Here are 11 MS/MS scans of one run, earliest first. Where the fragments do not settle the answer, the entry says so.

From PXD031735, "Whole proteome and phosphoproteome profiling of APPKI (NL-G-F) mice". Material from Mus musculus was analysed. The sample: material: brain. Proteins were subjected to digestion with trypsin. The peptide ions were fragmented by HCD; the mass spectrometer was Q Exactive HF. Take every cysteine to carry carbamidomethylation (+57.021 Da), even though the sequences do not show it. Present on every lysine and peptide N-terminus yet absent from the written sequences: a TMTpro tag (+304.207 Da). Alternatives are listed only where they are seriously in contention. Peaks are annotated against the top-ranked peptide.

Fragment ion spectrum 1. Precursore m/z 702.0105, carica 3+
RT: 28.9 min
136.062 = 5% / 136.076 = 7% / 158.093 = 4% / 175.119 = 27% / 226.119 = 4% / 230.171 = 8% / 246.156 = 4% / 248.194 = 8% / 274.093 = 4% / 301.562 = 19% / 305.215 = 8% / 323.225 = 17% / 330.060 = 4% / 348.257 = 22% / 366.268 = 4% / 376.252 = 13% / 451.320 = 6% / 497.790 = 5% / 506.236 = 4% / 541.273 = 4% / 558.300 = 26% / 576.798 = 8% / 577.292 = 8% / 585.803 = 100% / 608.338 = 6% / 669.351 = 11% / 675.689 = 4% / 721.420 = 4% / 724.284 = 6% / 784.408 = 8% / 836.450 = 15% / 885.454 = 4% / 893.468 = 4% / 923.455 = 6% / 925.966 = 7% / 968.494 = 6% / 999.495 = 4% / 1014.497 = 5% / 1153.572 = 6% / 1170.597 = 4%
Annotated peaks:
585.803,y11++
175.119,y1
558.300,y5
348.257,a1
836.450,b5-H3PO4
376.252,b1
669.351,precursor-H3PO4+++
577.292,y11-NH3++
576.798,y11-H2O++
305.215,cleaved tag
784.408,y7-NH3
136.076,Y immonium
1153.572,y11-NH3
608.338,b3-H3PO4
158.093,y1-NH3
721.420,b4-H3PO4
885.454,y8-NH3
893.468,b6-H3PO4
999.495,y9-NH3
1170.597,y11
246.156,y2
541.273,y5-NH3
226.119,int(PQ)
Candidates: {"AYS[Phospho]IDGPNTSRPQSAR": "95%"}
Theoretical neutral mass: 2103.0071 Da
Bond coverage: 5 of 15
Measured neutral mass: 2103.010 Da

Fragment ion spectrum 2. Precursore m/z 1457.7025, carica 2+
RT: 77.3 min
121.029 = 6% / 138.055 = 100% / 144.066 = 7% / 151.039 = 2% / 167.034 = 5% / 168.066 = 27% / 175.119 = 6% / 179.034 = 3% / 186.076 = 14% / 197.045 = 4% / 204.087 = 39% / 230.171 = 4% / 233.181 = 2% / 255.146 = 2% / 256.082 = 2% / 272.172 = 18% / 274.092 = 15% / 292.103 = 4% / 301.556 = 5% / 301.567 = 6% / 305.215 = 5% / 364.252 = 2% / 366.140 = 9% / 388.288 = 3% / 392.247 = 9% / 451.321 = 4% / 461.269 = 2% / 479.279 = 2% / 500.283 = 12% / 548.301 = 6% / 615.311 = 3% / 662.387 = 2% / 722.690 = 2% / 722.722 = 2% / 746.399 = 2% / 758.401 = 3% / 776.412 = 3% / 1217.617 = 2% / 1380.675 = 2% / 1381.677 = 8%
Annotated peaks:
272.172,y2
500.283,y4
392.247,b1
1381.677,y13 M+1
175.119,y1
548.301,b3-H3PO4
305.215,cleaved tag
776.412,b5-H3PO4
615.311,y5
479.279,b2
1380.675,y13
364.252,a1
461.269,b2-H2O
255.146,y2-NH3
Candidates: {"SSS[Phospho]IDGSNVTVTPGPGEQTVDVEPR via the M+2 peak": "70%", "SS[Phospho]SIDGSNVTVTPGPGEQTVDVEPR via the M+2 peak": "5%", "SSSIDGSNVTVT[Phospho]PGPGEQTVDVEPR via the M+2 peak": "5%", "something unlisted": "20%"}
Positional isomers that this scan does not fully resolve.
Measured neutral mass: 2913.390 Da (M+2 peak)

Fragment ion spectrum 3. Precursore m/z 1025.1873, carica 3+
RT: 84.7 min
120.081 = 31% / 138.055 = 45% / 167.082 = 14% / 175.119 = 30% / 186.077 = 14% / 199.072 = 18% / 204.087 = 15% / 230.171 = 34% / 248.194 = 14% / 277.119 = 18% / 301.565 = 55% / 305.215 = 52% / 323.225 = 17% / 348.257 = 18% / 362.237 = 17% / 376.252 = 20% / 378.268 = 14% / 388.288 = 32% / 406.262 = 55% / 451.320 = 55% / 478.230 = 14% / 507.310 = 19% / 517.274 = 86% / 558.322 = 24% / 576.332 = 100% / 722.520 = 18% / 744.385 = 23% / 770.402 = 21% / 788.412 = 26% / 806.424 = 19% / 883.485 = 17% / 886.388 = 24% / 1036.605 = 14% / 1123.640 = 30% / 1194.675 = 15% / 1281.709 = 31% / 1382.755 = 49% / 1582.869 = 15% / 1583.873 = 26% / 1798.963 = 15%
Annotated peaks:
576.332,b3-H3PO4
517.274,y5
406.262,b1
305.215,cleaved tag
1382.755,y11
120.081,F immonium
1281.709,y10
175.119,y1
1123.640,y8
788.412,b5-H3PO4
1583.873,y13 M+1
886.388,b5
507.310,b2
277.119,int(FE)
1582.869,y13
1194.675,y9
378.268,a1
1036.605,y7
Candidates: {"TTS[Phospho]PDLFESQSLTSASSKPSSAR via the M+1 peak": "98%"}
Theoretical neutral mass: 3071.5309 Da
Bond coverage: 11 of 22
Measured neutral mass: 3072.540 Da (M+1 peak)

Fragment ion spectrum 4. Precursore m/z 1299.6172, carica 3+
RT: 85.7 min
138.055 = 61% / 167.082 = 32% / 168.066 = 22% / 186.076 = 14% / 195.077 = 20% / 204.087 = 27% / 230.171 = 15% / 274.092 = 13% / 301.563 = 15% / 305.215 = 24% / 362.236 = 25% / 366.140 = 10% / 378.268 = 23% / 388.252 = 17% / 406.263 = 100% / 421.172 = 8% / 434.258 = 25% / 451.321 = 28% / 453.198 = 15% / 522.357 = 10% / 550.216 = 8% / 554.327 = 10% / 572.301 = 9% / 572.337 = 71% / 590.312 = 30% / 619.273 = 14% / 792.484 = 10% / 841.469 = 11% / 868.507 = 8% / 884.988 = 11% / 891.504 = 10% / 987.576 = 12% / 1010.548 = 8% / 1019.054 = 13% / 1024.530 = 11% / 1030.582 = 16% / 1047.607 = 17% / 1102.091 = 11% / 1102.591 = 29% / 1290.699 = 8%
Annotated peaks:
406.263,b1
572.337,b3-H3PO4
1102.591,y22-H3PO4++ M+1
305.215,cleaved tag
378.268,a1
1047.607,y10
1030.582,y10-NH3
453.198,int(PPEE)
1019.054,y20++
1024.530,b7-H3PO4
1102.091,y22-H3PO4++
792.484,y7
1010.548,y20-NH3++
Candidates: {"TPS[Phospho]PPEEPS[Phospho]PLPS[Phospho]PTASPNHTLAPASPAPVRPR": "55%", "something unlisted": "45%"}
Measured neutral mass: 3895.830 Da

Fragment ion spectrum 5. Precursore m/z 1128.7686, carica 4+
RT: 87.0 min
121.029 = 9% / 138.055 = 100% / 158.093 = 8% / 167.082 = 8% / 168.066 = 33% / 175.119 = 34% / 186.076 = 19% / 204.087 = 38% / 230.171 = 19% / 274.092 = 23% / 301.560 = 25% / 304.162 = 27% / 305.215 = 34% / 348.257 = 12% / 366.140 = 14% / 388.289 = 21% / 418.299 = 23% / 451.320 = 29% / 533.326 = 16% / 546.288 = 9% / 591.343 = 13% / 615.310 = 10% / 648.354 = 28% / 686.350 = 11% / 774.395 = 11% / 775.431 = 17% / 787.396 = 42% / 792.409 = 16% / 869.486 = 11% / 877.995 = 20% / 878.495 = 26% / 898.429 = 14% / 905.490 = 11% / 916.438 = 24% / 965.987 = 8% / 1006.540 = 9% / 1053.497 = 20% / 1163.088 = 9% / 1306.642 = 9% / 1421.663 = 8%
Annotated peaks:
787.396,y7-H3PO4
305.215,cleaved tag
175.119,y1
648.354,b3
304.162,y2
878.495,b11++ M+1
916.438,y8-H3PO4
418.299,b1
877.995,b11++
1053.497,y9-H3PO4
792.409,b5
533.326,b2
905.490,b6
686.350,y6-H3PO4
774.395,b5-H2O
869.486,b11-NH3++
615.310,y5-H3PO4
546.288,y4
1163.088,b16++
1006.540,b7
158.093,y1-NH3
Candidates: {"IDDGSLTSQTKPEDDNPVENEDAS[Phospho]IHETAS[Phospho]LEER via the M+2 peak": "80%", "IDDGSLTS[Phospho]QTKPEDDNPVENEDASIHETAS[Phospho]LEER via the M+2 peak": "5%", "something unlisted": "15%"}
Positional isomers that this scan does not fully resolve.
Measured neutral mass: 4511.045 Da (M+2 peak)

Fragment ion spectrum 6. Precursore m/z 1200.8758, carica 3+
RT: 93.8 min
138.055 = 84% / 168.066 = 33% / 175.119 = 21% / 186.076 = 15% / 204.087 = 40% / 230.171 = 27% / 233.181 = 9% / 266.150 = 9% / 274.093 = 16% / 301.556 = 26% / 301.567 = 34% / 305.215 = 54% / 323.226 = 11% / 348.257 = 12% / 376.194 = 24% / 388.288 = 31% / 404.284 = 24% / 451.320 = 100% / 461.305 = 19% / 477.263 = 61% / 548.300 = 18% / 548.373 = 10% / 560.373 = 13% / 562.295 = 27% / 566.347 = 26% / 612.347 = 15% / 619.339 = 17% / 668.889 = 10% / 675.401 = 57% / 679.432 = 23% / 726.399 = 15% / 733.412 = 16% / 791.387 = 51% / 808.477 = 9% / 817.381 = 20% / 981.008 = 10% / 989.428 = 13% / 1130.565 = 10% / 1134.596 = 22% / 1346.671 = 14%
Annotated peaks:
675.401,b4
305.215,cleaved tag
562.295,y6
376.194,y4
404.284,b1
175.119,y1
817.381,y9-CH4SO
461.305,b2
560.373,b3
989.428,y11-CH4SO
1130.565,b8
Candidates: {"VGVDPDQDPPPNNDS[Phospho]FQVLQGDGM[Oxidation]DSVGGSR via the M+1 peak": "70%", "VGVDPDQDPPPNNDSFQVLQGDGM[Oxidation]DS[Phospho]VGGSR via the M+1 peak": "15%", "something unlisted": "15%"}
Positional isomers that this scan does not fully resolve.
Measured neutral mass: 3599.606 Da (M+1 peak)

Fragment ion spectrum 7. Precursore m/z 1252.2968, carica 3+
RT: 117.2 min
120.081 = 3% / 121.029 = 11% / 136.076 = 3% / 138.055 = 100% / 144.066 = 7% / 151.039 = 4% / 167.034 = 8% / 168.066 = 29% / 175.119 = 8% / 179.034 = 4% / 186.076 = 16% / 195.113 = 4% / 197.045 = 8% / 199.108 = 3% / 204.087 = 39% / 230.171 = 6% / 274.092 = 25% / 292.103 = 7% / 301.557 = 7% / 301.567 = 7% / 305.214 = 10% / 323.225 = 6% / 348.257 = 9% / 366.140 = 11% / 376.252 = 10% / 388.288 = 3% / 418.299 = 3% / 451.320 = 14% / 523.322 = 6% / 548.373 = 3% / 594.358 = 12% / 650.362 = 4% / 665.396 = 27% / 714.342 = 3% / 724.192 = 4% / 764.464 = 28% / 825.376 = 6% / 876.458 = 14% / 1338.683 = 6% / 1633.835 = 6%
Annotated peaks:
764.464,b5
665.396,b4
876.458,y7
594.358,b3
376.252,b1
305.214,cleaved tag
348.257,a1
175.119,y1
1338.683,y13-H3PO4
1633.835,y16-H3PO4
523.322,b2
650.362,y5
120.081,F immonium
Candidates: {"AFAAVPTVHPPENSATQPPTPGPAAS[Phospho]PEQLSFR via the M+1 peak": "85%", "something unlisted": "15%"}
Theoretical neutral mass: 3752.8524 Da
Bond coverage: 8 of 32
Measured neutral mass: 3753.869 Da (M+1 peak)

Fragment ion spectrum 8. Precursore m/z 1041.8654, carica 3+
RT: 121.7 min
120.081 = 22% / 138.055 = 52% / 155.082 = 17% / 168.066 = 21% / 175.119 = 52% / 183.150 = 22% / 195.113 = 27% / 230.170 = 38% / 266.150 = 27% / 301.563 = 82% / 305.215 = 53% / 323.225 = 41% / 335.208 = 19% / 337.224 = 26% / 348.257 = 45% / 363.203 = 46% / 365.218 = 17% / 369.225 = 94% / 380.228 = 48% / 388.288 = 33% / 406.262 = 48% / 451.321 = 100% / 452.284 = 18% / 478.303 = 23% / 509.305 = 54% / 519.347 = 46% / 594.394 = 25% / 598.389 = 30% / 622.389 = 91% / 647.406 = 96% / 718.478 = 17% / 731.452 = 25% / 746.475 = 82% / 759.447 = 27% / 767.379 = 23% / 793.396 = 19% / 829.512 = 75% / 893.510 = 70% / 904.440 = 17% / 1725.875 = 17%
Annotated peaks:
647.406,b3
369.225,y3
746.475,b4
829.512,b5-CH4SO
893.510,b5
305.215,cleaved tag
175.119,y1
406.262,b1
519.347,b2
363.203,int(PPPA)
266.150,int(PPA)
478.303,int(PGPLL)
365.218,int(PGPL)
718.478,a4
Candidates: {"TLQVM[Oxidation]PPPAPGPLLASWHGGTGTS[Phospho]PPR via the M+1 peak": "50%", "TLQVM[Oxidation]PPPAPGPLLAS[Phospho]WHGGTGTSPPR via the M+1 peak": "25%", "TLQVM[Oxidation]PPPAPGPLLASWHGGT[Phospho]GTSPPR via the M+1 peak": "5%", "TLQVM[Oxidation]PPPAPGPLLASWHGGTGT[Phospho]SPPR via the M+1 peak": "5%"}
Positional isomers that this scan does not fully resolve.
Measured neutral mass: 3122.574 Da (M+1 peak)

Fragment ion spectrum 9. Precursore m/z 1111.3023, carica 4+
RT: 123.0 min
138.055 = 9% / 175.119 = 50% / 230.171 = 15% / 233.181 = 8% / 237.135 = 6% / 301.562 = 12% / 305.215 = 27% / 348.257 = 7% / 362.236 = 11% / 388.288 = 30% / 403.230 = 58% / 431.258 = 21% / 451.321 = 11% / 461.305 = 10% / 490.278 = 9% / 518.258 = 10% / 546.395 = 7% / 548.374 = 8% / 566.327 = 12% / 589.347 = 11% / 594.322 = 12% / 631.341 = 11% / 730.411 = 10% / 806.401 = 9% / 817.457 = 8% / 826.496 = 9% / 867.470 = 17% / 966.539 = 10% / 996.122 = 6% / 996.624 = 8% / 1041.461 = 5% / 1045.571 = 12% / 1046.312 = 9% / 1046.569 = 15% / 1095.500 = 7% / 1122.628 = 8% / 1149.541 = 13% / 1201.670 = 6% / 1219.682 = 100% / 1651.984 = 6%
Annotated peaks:
1219.682,y11
403.230,y3
175.119,y1
305.215,cleaved tag
431.258,b2-H3PO4
867.470,y7
594.322,b3-H3PO4
362.236,b1
631.341,y5
589.347,int(PGVVHV)
966.539,y8
730.411,y6
518.258,y4
490.278,int(PGVVH)
826.496,y12++
996.624,y15++ M+1
1122.628,y10
546.395,int(LK)
237.135,int(VH)
1651.984,y12
996.122,y15++
1201.670,y11-H2O
Candidates: {"GS[Phospho]YM[Oxidation]EVEDNRS[Phospho]QVETEDLILKPGVVHVIDIDR via the M+2 peak": "50%", "GS[Phospho]YM[Oxidation]EVEDNRSQVET[Phospho]EDLILKPGVVHVIDIDR via the M+2 peak": "35%"}
Positional isomers that this scan does not fully resolve.
Measured neutral mass: 4441.180 Da (M+2 peak)

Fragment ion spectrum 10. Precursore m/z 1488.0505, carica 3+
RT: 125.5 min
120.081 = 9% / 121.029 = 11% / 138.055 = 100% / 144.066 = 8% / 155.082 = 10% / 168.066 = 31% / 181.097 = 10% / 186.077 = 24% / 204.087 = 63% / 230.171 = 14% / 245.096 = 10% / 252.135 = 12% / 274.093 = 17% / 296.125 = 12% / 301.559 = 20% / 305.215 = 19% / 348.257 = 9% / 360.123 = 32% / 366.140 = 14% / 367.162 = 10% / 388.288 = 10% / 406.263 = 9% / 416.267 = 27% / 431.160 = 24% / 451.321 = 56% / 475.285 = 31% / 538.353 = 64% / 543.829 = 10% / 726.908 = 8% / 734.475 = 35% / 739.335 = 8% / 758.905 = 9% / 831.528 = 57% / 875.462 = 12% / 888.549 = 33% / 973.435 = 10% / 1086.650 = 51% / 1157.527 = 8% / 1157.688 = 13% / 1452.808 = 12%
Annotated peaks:
538.353,y2
831.528,y5
451.321,y1
1086.650,y8
734.475,y4
888.549,y6
360.123,int(PM[Oxidation]D)
475.285,b2-H3PO4
416.267,y5++
431.160,int(PM[Oxidation]DA)
305.215,cleaved tag
1157.688,y9
252.135,int(PPG)
1452.808,y12-CH4SO
543.829,y8++
245.096,int(PM[Oxidation])
155.082,int(PG)
973.435,b6-H2O
758.905,y12++
120.081,F immonium
406.263,b1
1157.527,b8-H2O
726.908,y12-CH4SO++
739.335,b4-H2O
Candidates: {"TS[Phospho]PSSFPSPSTQPPGPSWTATFDTVPM[Oxidation]DAPTGPPVSK via the M+1 peak": "85%", "something unlisted": "15%"}
Theoretical neutral mass: 4460.1420 Da
Bond coverage: 9 of 36
Measured neutral mass: 4461.130 Da (M+1 peak)

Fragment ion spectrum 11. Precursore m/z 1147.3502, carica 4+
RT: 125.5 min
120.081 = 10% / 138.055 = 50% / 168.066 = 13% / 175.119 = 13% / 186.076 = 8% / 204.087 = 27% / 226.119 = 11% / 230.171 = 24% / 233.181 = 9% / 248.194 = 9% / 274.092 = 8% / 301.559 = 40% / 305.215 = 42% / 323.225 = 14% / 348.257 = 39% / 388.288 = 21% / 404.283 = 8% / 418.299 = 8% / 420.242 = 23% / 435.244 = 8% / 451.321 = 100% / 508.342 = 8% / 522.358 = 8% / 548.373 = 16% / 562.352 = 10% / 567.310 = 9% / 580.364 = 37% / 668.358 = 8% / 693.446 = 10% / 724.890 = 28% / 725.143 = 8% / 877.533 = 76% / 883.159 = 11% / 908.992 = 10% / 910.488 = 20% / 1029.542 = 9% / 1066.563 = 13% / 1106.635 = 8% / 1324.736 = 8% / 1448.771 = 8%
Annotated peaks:
451.321,y1
877.533,y5
305.215,cleaved tag
580.364,y2
724.890,b10++
420.242,b1
910.488,b5
1066.563,b17++
226.119,int(QP)
562.352,y2-H2O
693.446,y3
908.992,b14++
120.081,F immonium
567.310,b2
1448.771,b10
668.358,b3
1106.635,y7
Candidates: {"DFTLEPLRGDLPSALSDKT[Phospho]PS[Phospho]LTQQTQPSLEK via the M+1 peak": "35%", "DFTLEPLRGDLPSALSDKT[Phospho]PSLT[Phospho]QQTQPSLEK via the M+1 peak": "25%", "DFTLEPLRGDLPSALSDKTPS[Phospho]LT[Phospho]QQTQPSLEK via the M+1 peak": "10%", "something unlisted": "30%"}
Positional isomers that this scan does not fully resolve.
Measured neutral mass: 4585.372 Da (M+1 peak)